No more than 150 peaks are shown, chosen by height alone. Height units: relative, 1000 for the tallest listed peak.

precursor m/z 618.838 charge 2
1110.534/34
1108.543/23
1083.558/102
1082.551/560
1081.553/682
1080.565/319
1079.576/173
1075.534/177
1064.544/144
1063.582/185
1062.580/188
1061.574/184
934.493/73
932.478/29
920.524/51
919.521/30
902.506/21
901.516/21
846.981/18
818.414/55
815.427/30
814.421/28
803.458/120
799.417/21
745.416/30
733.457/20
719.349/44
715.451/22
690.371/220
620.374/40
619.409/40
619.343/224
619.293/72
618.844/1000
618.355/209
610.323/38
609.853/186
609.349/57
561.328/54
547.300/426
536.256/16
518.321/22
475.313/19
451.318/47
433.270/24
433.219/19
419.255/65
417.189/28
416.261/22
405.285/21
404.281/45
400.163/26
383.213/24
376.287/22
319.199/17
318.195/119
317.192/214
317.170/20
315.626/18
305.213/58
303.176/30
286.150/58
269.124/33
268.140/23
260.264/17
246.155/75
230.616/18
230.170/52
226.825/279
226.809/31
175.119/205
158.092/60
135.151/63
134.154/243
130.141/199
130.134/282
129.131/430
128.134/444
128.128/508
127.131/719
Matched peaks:
mz,ion
175.119,y1 +R
303.176,y2 +Q
547.300,y4 +LM
719.349,y6 +GD
818.414,y7 +V
419.255,b1 +(+304.21)-N
518.321,b2 +V
690.371,b4 +GD
803.458,b5 +L
934.493,b6 +M
158.092,y1-NH3
286.150,y2-NH3
417.189,y3-NH3
610.323,precursor-NH3++
305.213,whole tag
127.131,tag reporter
128.128,tag reporter
128.134,tag reporter
129.131,tag reporter
130.134,tag reporter
130.141,tag reporter
134.154,tag reporter
135.151,tag reporter
Candidates:
- (+304.21)-NVGDLMQR (confident, 99%)
Molecular formula: C45[13C]7H90N14[15N]2O16S; Theoretical neutral mass: 1235.6617 Da; Matched intensity: 42%; Cleavages seen: 6 of 7; Order taken from the database: G3-D4

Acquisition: The peptides come from proteins digested with trypsin. The mass spectrometer used for acquisition was Orbitrap Fusion Lumos.